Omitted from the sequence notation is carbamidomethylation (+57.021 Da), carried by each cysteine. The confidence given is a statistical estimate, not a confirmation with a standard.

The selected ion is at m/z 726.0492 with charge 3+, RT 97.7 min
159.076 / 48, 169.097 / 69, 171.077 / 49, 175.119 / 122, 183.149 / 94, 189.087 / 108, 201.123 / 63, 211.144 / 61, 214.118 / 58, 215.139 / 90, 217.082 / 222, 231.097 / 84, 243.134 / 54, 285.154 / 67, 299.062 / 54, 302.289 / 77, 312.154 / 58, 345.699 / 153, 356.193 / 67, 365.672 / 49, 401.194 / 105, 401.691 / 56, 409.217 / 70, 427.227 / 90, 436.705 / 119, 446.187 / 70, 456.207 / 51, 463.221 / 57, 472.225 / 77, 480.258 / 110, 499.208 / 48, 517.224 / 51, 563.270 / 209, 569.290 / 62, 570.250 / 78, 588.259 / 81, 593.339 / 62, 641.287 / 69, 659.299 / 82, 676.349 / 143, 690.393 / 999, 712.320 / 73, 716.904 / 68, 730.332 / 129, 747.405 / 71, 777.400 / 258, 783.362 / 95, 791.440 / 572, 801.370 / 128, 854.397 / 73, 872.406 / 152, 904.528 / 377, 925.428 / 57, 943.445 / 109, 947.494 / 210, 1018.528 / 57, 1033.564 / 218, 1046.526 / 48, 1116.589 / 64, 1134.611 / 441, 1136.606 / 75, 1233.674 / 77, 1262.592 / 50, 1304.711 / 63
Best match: TDTGAAAAAAAAVTELTPLASFR (very high, 99%)
Modifications: none | Chemical formula: C94H154N26O33 | Monoisotopic mass: 2175.1172 Da | Explained intensity: 71% | Bond coverage: 18 of 22 | Source protein: Ribosome biogenesis protein WDR12 homolog (Esi_0201_0039, D8LI35) | Location: 266-288 | Protein's organism: Ectocarpus siliculosus | Measured neutral mass: 2175.126 Da
Fragment assignments:
159.076	internal TG
175.119	y1
183.149	internal PL-CO
189.087	a2
201.123	internal VT
211.144	internal PL
214.118	internal AAA
215.139	internal LT
217.082	b2
231.097	internal TE
243.134	internal EL
285.154	internal AAAA
345.699	y6^2+
409.217	y3
446.187	b5
480.258	y4
499.208	b6-H2O
517.224	b6
570.250	b7-H2O
588.259	b7
593.339	y5
641.287	b8-H2O
659.299	b8
690.393	y6
712.320	b9-H2O
730.332	b9
783.362	b10-H2O
791.440	y7
801.370	b10
854.397	b11-H2O
872.406	b11
904.528	y8
925.428	b12-H2O
943.445	b12
1033.564	y9
1116.589	y10-H2O
1134.611	y10
1233.674	y11
1304.711	y12

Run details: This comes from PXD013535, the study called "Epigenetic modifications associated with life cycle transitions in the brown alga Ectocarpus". Biological source: Ectocarpus siliculosus. Sample details: strain: Ec32; material: histones from isolated nuclei; extract: acid-extracted histones, SDS-PAGE gel band, protease digest. The peptides come from proteins digested with trypsin. Note that the data were acquired on Q Exactive HF-X with HCD fragmentation.